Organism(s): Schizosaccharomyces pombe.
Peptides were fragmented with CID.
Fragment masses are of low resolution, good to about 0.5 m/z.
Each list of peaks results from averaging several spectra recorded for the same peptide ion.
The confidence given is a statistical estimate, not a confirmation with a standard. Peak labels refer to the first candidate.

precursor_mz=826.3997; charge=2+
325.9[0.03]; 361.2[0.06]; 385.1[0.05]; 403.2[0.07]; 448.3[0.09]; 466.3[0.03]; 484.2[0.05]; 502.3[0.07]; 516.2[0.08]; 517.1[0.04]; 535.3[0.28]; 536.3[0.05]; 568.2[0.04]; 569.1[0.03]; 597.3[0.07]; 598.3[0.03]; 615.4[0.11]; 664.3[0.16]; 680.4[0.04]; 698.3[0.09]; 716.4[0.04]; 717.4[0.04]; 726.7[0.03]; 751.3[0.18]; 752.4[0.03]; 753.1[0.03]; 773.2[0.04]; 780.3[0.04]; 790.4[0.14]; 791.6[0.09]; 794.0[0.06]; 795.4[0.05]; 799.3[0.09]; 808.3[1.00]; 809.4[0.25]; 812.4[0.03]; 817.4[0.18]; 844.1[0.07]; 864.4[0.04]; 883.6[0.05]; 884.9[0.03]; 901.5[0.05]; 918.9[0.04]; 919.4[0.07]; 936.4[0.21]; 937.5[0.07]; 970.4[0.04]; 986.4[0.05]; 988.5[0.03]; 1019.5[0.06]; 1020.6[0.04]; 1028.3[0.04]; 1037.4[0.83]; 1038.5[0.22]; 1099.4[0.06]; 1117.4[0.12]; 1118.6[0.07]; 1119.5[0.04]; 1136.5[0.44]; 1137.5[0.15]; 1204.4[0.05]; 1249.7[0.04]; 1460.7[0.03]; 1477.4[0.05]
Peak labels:
* 361.2 = y2+ +WR
* 448.3 = y3+ +S
* 535.3 = y4+ +S
* 664.3 = y5+ +E
* 751.3 = y6+ +S
* 808.3 = y7+ +G
* 936.4 = y8+ +Q
* 1037.4 = y9+ +T
* 1136.5 = y10+ +V
* 1249.7 = y11+ +I
* 403.2 = b4+
* 516.2 = b5+ +I
* 615.4 = b6+ +V
* 716.4 = b7+ +T
* 901.5 = b9+ +QG
* 988.5 = b10+ +S
* 1117.4 = b11+ +E
* 1204.4 = b12+ +S
* 790.4 = y7-H2O+
* 919.4 = y8-NH3+
* 1019.5 = y9-H2O+
* 385.1 = b4-H2O+
* 597.3 = b6-H2O+
* 698.3 = b7-H2O+
* 970.4 = b10-H2O+
* 1099.4 = b11-H2O+
* 1460.7 = b14-NH3+
* 817.4 = precursor-H2O++
* 536.3 = y4+ 13C
* 752.4 = y6+ 13C
* 791.6 = y7-H2O+ 13C
* 809.4 = y7+ 13C
* 937.5 = y8+ 13C
* 1020.6 = y9-H2O+ 13C
* 1038.5 = y9+ 13C
* 1137.5 = y10+ 13C
Suggested sequence: ISSDIVTQGSESSWR - very high
Calculated mass: 1650.7849 Da | Matched intensity: 82% | Backbone bonds with an ion: 10 of 14 | Protein match: Pre-rRNA-processing protein crb3/ipi3 (crb3, Q10272) | Protein positions: 398-412 | Organism: Schizosaccharomyces pombe | Order not shown by the fragments: I1-D4, W14-R15